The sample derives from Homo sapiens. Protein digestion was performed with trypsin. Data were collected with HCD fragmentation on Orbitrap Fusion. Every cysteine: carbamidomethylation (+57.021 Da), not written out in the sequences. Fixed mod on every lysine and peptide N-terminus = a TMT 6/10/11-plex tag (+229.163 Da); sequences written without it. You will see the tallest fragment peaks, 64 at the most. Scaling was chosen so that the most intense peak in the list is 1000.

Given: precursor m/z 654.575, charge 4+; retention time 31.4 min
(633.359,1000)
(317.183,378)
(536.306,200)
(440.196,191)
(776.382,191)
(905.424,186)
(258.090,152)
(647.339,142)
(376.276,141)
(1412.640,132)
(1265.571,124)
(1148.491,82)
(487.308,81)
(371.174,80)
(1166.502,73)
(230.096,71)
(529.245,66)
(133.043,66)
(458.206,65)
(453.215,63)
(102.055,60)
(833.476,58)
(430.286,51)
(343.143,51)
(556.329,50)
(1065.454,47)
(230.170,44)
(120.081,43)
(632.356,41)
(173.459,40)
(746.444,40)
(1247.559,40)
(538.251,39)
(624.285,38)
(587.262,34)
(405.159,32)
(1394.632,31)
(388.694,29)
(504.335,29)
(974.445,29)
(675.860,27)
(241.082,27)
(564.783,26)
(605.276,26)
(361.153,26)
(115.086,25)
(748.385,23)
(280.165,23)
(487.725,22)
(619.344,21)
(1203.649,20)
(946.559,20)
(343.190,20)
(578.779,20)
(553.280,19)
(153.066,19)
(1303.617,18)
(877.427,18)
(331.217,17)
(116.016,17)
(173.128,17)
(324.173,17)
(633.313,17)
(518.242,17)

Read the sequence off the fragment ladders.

From precursor m/z 654.575 and charge 4+, the neutral mass comes to 2614.271 Da.

We read the y series from the C-terminus, starting from water plus a proton (19.018):
y1 376.276: +357.258 = K(+229.16)
y2 536.306: +160.030 = C(+57.02)
y3 633.359: +97.053 = P
y4 746.444: +113.085 = L/I
y5 833.476: +87.032 = S
y6 946.559: +113.083 = L/I
y8 1203.649: +257.090 = a gap consistent with C(+57.02) + P, or E + Q
Last y ion to MH+: 1411.63 = a gap that this step does not resolve

In the b series, reading runs from the N-terminus and begins at a proton (1.007):
b1 331.217: +330.210 = T with the terminal +229.16
b2 430.286: +99.069 = V
b3 487.308: +57.022 = G
b4 647.339: +160.031 = C(+57.02)
b5 776.382: +129.043 = E
b6 905.424: +129.042 = E
b7 1065.454: +160.030 = C(+57.02)
b8 1166.502: +101.048 = T
b9 1265.571: +99.069 = V
b10 1412.640: +147.069 = F

These singly charged ions give only part of the sequence: TVGCEECTVF<gap 257.090>LSLPCK. Read L as L or I.

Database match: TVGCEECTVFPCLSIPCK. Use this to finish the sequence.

The gap of 257.090 is PC[Carbamidomethyl], calculated 257.083.
The whole peptide comes to 2614.267 Da, against 2614.271 measured.

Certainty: 0.99
Assigned peaks:
  376.276 y1 +K
  536.306 y2 +C
  633.359 y3 +P
  317.183 y3^2+
  746.444 y4 +I
  833.476 y5 +S
  946.559 y6 +L
  1203.649 y8 +PC
  675.860 y9^2+ +F
  331.217 b1 +T
  430.286 b2 +V
  487.308 b3 +G
  647.339 b4 +C
  776.382 b5 +E
  905.424 b6 +E
  1065.454 b7 +C
  1166.502 b8 +T
  1265.571 b9 +V
  1412.640 b10 +F
  1148.491 b8-18
  1247.559 b9-18
  1394.632 b10-18
  619.344 a4
  748.385 a5
  877.427 a6
  230.096 internal PC-28
  258.090 internal PC
  343.143 internal CTV-18
  361.153 internal CTV
  371.174 internal PCL
  405.159 internal FPC
  458.206 internal PCLS
  518.242 internal FPCL
  102.055 E immonium
  120.081 F immonium
  133.043 C(cam) immonium
  230.170 tag ion